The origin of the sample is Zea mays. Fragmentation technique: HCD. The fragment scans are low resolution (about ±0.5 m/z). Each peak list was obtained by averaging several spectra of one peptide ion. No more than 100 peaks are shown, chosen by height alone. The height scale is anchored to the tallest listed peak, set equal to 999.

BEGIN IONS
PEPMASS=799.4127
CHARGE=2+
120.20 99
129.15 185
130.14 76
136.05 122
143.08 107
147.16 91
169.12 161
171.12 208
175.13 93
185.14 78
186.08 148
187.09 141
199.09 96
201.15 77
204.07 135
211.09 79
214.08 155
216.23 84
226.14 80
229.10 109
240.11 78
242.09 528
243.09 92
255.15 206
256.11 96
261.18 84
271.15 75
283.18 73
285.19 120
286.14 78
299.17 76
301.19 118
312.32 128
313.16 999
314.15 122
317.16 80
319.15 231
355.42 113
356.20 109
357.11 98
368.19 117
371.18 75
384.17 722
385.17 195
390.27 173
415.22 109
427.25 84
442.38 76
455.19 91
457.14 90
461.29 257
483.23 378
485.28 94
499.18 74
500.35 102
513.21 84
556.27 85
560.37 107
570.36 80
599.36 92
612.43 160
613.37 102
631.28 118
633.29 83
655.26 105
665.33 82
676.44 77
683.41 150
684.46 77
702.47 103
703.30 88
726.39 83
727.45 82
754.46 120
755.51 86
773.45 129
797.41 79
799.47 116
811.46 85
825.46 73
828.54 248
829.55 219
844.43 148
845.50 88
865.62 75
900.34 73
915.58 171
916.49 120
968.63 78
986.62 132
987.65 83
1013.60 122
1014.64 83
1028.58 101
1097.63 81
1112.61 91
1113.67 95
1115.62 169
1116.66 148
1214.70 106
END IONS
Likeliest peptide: (ac)-AGAAAVEAAAAAAVAAN(deam)GK
Reliability: near certain
Runners-up: none
PTMs: acetylation on the N-terminus and deamidation on N17 | Chemical formula: C67H112N20O25 | Intensity explained: 53%
Fragment matches: 129.15 [y(1)-H2O]; 143.08 [a(2)]; 147.16 [y(1)]; 171.12 [b(2)]; 204.07 [y(2)]; 214.08 [a(3)]; 242.09 [b(3)]; 285.19 [a(4)]; 301.19 [y(3)-H2O]; 313.16 [b(4)]; 319.15 [y(3)]; 384.17 [b(5)]; 385.17 [b(5)+i]; 390.27 [y(4)]; 461.29 [y(5)]; 483.23 [b(6)]; 560.37 [y(6)]; 612.43 [b(7)]; 631.28 [y(7)]; 665.33 [b(8)-H2O]; 683.41 [b(8)]; 702.47 [y(8)]; 754.46 [b(9)]; 773.45 [y(9)]; 797.41 [a(10)]; 825.46 [b(10)]; 844.43 [y(10)]; 845.50 [y(10)+i]; 915.58 [y(11)]; 916.49 [y(11)+i]; 968.63 [y(12)-H2O]; 986.62 [y(12)]; 987.65 [y(12)+i]; 1097.63 [y(13)-H2O]; 1115.62 [y(13)]; 1116.66 [y(13)+i]; 1214.70 [y(14)]